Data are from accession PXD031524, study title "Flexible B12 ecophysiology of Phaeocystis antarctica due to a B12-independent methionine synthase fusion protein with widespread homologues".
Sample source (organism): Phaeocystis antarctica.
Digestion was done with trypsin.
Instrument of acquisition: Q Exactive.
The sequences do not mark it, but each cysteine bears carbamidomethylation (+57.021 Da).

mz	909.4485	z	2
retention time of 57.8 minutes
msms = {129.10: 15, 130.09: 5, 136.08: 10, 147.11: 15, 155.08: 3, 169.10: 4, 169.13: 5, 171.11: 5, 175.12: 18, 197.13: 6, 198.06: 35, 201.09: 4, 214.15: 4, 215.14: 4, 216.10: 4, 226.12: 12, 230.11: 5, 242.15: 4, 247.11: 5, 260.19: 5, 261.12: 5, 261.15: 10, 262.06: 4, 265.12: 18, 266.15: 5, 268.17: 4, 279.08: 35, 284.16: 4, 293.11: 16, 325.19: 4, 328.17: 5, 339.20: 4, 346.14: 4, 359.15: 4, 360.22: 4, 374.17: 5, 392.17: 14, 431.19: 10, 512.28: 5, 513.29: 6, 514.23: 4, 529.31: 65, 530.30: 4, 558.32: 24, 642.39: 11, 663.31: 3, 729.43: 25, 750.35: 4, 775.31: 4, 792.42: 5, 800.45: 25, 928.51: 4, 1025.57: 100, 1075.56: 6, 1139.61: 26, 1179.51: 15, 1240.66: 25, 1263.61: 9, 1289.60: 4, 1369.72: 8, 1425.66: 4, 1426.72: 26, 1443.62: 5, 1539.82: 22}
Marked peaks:
- int. PG, 155.08
- int. LG, 171.11
- y1, 175.12
- int. TN, 216.10
- int. PQ, 226.12
- int. M(ox)L, 261.12
- int. LPG, 268.17
- b2, 279.08
- b3-64, 328.17
- b3, 392.17
- y5-17, 512.28
- y10^2, 513.29
- b5-64, 514.23
- y5, 529.31
- y6, 642.39
- y7, 729.43
- b7-18, 775.31
- y8, 800.45
- y9, 928.51
- y10, 1025.57
- y11, 1139.61
- y12, 1240.66
- y13, 1369.72
- b14-18, 1425.66
- y14, 1426.72
- y15, 1539.82
Rank 1: MM(ox)LGETNPQASLPGSIR [80%] / M(ox)MLGETNPQASLPGSIR [20%]
From protein: Nucleoside diphosphate kinase (PANT1444_LOCUS17155, A0A7S0HS77); Neutral mass: 1816.882 Da